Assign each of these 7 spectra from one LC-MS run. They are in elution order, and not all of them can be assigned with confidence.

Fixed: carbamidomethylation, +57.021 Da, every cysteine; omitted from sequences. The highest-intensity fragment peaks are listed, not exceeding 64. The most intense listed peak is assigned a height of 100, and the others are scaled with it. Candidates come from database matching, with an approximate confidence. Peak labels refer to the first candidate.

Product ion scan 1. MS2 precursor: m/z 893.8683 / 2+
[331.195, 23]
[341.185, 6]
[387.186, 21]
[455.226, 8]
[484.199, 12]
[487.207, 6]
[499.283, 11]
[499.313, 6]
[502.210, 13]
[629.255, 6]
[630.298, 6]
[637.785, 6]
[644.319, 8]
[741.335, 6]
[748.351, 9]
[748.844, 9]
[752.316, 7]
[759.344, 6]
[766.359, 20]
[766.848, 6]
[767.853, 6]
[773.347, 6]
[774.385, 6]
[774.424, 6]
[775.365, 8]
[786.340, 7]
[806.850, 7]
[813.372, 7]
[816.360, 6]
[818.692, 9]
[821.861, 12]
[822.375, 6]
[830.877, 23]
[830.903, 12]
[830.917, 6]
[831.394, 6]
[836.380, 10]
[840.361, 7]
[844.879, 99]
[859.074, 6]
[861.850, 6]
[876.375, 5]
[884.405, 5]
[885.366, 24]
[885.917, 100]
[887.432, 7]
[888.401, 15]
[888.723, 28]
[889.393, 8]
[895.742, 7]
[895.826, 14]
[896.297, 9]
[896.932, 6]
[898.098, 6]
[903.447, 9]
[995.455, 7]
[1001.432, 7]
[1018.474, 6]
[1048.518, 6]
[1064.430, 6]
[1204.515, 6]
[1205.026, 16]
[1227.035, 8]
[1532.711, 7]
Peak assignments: y3 +PSK at 331.195, y5 +PA at 499.283, y8 +TSS at 774.385, y9 +E at 903.447, y10 +D at 1018.474, y10-NH3 at 1001.432, y15-H3PO4 2+ at 752.316, y16-H3PO4 2+ at 816.360, b5-H3PO4 at 455.226, b8-H3PO4 at 786.340, precursor-H3PO4 2+ at 844.879, precursor-NH3 2+ at 885.366
Top candidate: GKAES(ph)SEDETSSPAPSK
Match probability: 70%
Also possible: GKAESS(ph)EDETSSPAPSK (30%)
The doubt is over which residue is modified.
Species: Homo sapiens

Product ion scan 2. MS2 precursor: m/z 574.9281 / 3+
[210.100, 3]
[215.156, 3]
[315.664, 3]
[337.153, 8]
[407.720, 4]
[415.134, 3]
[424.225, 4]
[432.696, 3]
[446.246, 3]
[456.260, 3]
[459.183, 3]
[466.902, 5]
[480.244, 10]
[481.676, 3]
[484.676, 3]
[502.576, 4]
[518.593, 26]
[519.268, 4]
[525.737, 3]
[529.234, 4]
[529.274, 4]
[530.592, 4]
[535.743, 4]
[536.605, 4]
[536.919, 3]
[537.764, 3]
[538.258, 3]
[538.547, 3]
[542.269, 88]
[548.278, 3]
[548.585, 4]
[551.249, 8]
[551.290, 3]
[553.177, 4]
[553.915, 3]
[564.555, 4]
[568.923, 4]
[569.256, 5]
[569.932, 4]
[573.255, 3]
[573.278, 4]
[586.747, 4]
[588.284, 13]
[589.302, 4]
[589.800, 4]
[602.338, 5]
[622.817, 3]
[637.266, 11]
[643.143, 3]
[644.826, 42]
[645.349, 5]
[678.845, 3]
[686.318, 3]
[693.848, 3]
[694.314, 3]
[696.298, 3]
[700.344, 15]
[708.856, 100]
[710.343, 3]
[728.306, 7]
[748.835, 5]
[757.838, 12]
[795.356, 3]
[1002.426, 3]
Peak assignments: y5 at 728.306, y8 2+ +ESL at 529.234, y9 2+ +D at 586.747, y10 2+ +T at 637.266, y12 2+ +QI at 757.838, y13 3+ +H at 551.249, b5 at 551.290, b7 +DE at 795.356, y5-H3PO4 2+ at 315.664, y8-H3PO4 2+ at 480.244, y10-H3PO4 2+ at 588.284, y11-H3PO4 2+ at 644.826, y12-H3PO4 2+ at 708.856, y12-H2O 2+ at 748.835, b8-H2O 2+ at 432.696, precursor-H3PO4 3+ at 542.269, precursor-H2O 3+ at 568.923, precursor-NH3 3+ at 569.256
Top candidate: AHQITDESLES(ph)TRR
Match probability: 60%
Also possible: AHQITDESLEST(ph)RR (25%); AHQITDES(ph)LESTRR (10%)
The doubt is over which residue is modified.
Species: Homo sapiens

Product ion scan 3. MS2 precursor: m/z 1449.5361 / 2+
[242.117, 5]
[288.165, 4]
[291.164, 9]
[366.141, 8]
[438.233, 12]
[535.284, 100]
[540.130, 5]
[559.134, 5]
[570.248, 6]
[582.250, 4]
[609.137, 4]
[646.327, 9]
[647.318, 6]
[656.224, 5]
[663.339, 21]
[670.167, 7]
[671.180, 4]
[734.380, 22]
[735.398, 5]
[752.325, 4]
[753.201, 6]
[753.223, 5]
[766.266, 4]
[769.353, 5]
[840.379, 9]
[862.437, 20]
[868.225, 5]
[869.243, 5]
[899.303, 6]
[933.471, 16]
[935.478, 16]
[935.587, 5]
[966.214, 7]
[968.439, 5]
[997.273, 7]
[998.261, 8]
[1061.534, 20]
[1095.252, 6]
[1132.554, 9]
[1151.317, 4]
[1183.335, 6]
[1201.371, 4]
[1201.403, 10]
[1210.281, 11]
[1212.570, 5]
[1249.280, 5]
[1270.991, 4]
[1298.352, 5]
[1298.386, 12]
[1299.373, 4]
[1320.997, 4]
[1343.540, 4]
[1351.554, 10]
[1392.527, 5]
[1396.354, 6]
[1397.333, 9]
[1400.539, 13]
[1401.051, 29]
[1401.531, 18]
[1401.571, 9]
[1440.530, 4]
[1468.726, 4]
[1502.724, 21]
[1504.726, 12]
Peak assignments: y3 +GSK at 291.164, y4 +F at 438.233, y5 +P at 535.284, y6 +Q at 663.339, y7 +A at 734.380, y8 +Q at 862.437, y9 +A at 933.471, y10 +Q at 1061.534, y11 +A at 1132.554, y15 at 1502.724, b6 at 670.167, b8 +T(ph)D at 966.214, b9 +E at 1095.252, b10 +D at 1210.281, b12 +GE at 1396.354, y24-H3PO4 2+ at 1270.991, b7-H3PO4 at 753.201, b8-H3PO4 at 868.225, b9-H3PO4 at 997.273, b11-H2O at 1249.280, b12-H3PO4 at 1298.352, precursor-H3PO4 2+ at 1400.539, precursor-H2O 2+ at 1440.530, int DQT(ph)D at 540.130, int PGSEAQ at 570.248, precursor-H3PO4 2+ isotope at 1401.051
Top candidate: SGDS(ph)DQT(ph)DEDGEPGSEAQAQAQPFGSK
Match probability: 50%
Also possible: S(ph)GDSDQT(ph)DEDGEPGSEAQAQAQPFGSK (30%); S(ph)GDS(ph)DQTDEDGEPGSEAQAQAQPFGSK (15%)
The doubt is over which residue is modified.
Species: Homo sapiens

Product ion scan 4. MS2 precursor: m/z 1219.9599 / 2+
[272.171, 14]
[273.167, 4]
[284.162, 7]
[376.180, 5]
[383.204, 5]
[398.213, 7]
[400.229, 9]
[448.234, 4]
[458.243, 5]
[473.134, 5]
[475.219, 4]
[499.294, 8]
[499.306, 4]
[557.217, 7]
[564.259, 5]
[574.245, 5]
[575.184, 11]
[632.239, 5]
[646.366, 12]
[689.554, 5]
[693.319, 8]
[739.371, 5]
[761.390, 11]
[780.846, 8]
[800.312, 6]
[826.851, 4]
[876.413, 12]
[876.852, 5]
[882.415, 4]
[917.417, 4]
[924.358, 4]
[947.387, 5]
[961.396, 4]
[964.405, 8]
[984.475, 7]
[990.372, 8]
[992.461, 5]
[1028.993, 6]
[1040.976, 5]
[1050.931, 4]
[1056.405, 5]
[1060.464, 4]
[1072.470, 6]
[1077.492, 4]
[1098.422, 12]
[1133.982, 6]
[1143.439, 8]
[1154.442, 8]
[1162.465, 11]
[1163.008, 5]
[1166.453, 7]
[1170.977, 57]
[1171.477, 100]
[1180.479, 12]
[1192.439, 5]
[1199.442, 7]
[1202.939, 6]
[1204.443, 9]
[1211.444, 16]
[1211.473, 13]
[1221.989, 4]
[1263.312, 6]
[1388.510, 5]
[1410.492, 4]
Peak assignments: y2 +PR at 272.171, y3 +Q at 400.229, y4 +V at 499.294, y5 +F at 646.366, y6 +D at 761.390, y7 +D at 876.413, y11 at 1388.510, y16 2+ at 990.372, y18 2+ +SE at 1098.422, b5 at 575.184, b8 +NKF at 964.405, b10 +SD at 1166.453, y3-NH3 at 383.204, y9-H3PO4 at 1060.464, y14-H3PO4 2+ at 826.851, y15-NH3 2+ at 924.358, y19-NH3 2+ at 1154.442, b7-NH3 at 800.312, b8-NH3 at 947.387, b11-H2O 2+ at 632.239, precursor-H3PO4 2+ at 1170.977, precursor-NH3 2+ at 1211.444, precursor-H3PO4 2+ isotope at 1171.477
Top candidate: NESEDNKFSDDS(ph)DDDFVQPR
Match probability: 95%
PTMs: phosphorylation on S12
Chemical formula: C96H140N27O46P
Error: -5.4 ppm
Species: Homo sapiens

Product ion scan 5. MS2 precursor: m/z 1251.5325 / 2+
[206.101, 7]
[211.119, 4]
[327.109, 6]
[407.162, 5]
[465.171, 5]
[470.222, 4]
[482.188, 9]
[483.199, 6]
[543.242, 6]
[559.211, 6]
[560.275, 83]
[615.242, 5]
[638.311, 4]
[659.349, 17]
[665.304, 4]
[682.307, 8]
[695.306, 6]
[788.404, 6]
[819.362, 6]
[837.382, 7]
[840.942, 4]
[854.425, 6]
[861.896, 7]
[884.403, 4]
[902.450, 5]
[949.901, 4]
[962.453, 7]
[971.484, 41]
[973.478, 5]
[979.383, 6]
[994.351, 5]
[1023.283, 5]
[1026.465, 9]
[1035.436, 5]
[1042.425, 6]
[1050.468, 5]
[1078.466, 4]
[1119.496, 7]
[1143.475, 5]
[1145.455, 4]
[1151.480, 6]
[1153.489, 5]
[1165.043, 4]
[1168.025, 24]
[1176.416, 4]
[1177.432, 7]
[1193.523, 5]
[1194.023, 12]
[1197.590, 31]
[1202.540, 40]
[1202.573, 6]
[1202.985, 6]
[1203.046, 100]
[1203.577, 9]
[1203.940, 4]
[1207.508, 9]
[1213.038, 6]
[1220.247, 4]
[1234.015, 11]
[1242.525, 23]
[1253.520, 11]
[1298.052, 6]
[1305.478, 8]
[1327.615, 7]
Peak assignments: y6 at 560.275, y7 +V at 659.349, y10 +PSQ at 971.484, y12 +PE at 1197.590, y16 2+ at 861.896, y19 2+ +ELS at 1026.465, y21 2+ +AD at 1119.496, y22 2+ +P at 1168.025, b10 at 1176.416, b11 +E at 1305.478, y6-NH3 at 543.242, b5-H3PO4 at 482.188, b7-H3PO4 at 682.307, b8-H3PO4 at 819.362, b9-H3PO4 at 979.383, b10-H3PO4 at 1078.466, b11-H3PO4 at 1207.508, precursor-H3PO4 2+ at 1202.540, precursor-H2O 2+ at 1242.525, int PEPSQV at 638.311, precursor-H3PO4 2+ isotope at 1203.046
Top candidate: S(ph)PADELSHCVEPEPSQVPGGSSR
Match probability: 99%
PTMs: phosphorylation on S1
Chemical formula: C99H157N30O42PS
Error: -1.0 ppm
Species: Homo sapiens

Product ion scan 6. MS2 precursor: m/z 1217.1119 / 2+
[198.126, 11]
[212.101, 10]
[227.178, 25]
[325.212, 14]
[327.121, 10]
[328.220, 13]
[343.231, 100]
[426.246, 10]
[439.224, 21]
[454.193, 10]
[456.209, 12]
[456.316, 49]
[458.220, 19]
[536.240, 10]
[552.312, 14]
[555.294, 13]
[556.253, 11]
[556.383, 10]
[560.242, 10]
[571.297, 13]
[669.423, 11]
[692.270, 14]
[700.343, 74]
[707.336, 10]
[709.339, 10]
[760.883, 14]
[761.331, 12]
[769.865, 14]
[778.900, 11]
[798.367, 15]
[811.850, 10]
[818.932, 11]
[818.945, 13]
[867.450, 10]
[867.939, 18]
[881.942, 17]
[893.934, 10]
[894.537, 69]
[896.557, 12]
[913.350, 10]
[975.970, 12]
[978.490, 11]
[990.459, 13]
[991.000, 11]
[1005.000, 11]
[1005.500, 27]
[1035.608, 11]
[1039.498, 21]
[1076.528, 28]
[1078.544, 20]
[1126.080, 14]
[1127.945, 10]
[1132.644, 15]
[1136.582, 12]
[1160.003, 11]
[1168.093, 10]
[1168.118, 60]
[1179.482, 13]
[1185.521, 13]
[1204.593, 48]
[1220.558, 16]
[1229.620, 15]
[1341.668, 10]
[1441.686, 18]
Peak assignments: y3 +PVK at 343.231, y4 +L at 456.316, y6 +NV at 669.423, y8 +PQ at 894.537, y11 +PAS(ph) at 1229.620, y16 2+ at 867.450, y19 2+ +SQE at 1039.498, b2 +LL at 227.178, b5 +ESQ at 571.297, b6 +E at 700.343, b9 +PAH at 1005.500, b10 +A at 1076.528, b11 +Q at 1204.593, b14-H3PO4 at 1441.686, b14-H2O 2+ at 761.331, b15-H3PO4 2+ at 769.865, a3 at 328.220, precursor-H3PO4 2+ at 1168.118, int PQNV at 439.224, int LESQ at 458.220, int PQNVL at 552.312
Top candidate: LLESQEPAHAQPAS(ph)PQNVLPVK
Match probability: 90%
PTMs: phosphorylation on S14
Chemical formula: C104H170N29O36P
Error: -0.3 ppm
Species: Homo sapiens

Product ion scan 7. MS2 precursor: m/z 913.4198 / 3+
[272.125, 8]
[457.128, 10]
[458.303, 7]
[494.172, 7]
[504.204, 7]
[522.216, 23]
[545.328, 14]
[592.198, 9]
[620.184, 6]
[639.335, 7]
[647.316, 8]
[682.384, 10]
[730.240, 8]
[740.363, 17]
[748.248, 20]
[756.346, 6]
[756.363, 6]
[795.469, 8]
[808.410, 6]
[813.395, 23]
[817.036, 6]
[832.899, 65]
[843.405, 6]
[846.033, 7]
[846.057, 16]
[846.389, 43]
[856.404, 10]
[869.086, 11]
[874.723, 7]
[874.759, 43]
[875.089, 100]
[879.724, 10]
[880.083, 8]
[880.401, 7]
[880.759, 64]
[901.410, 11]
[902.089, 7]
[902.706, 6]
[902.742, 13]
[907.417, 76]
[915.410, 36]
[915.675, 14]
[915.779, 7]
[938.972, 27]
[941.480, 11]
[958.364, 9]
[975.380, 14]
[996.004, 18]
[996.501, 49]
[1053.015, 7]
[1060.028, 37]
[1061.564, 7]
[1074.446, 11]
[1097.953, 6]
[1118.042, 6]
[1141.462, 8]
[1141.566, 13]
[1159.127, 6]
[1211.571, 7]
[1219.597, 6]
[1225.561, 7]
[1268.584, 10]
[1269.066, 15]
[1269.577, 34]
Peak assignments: y4 at 458.303, y5 +S at 545.328, y6 +H at 682.384, y7 +L at 795.469, y14 2+ at 832.899, y16 2+ +LV at 938.972, y17 2+ +N at 996.004, y18 2+ +Q at 1060.028, y19 2+ +Y at 1141.566, y21 2+ +S(ph)S at 1268.584, y21 3+ at 846.057, b4 at 457.128, b6 +YQ at 748.248, b8 +NL at 975.380, b9 +V at 1074.446, y21-H3PO4 2+ at 1219.597, b3-H3PO4 at 272.125, b5-H3PO4 at 522.216, b6-H2O at 730.240, b8-NH3 at 958.364, precursor-H3PO4 3+ at 880.759, precursor-H2O 3+ at 907.417, y21 3+ isotope at 846.389
Top candidate: TTS(ph)SYQNLVWSDHSQELHSPTLK
Match probability: 35%
Also possible: T(ph)TSSYQNLVWSDHSQELHSPTLK (25%); TTSS(ph)YQNLVWSDHSQELHSPTLK (20%); TT(ph)SSYQNLVWSDHSQELHSPTLK (15%)
The doubt is over which residue is modified.
Species: Homo sapiens

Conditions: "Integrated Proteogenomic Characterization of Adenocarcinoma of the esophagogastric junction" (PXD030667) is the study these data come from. The specimen is from Homo sapiens. The digesting enzyme was trypsin. The mass spectrometer used for acquisition was autoflex.